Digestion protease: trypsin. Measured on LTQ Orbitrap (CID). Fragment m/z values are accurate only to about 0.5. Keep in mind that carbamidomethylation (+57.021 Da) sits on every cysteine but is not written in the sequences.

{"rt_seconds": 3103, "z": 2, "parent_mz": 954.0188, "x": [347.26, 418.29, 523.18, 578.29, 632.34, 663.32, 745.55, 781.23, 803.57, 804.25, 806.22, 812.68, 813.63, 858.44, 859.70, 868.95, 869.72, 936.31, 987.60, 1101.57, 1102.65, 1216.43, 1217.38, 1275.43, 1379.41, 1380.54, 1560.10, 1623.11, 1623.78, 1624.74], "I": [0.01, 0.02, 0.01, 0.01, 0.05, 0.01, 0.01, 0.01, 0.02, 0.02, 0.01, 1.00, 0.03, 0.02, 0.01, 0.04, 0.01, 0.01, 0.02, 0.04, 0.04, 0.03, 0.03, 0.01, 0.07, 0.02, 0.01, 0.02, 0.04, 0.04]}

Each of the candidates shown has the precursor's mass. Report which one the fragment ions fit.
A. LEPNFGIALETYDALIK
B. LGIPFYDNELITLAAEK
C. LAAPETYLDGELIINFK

The answer is B. Series b and y, matched ions: 0 for A, 14 for B and 2 for C.

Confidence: very strong, 99%
Annotation:
812.68,y14²⁺
1379.41,y12
632.34,y6
1101.57,y10
868.95,y15²⁺
1624.74,y14 M+1
1623.78,y14
1216.43,y11
1380.54,y12 M+1
418.29,y4
803.57,y14-H2O²⁺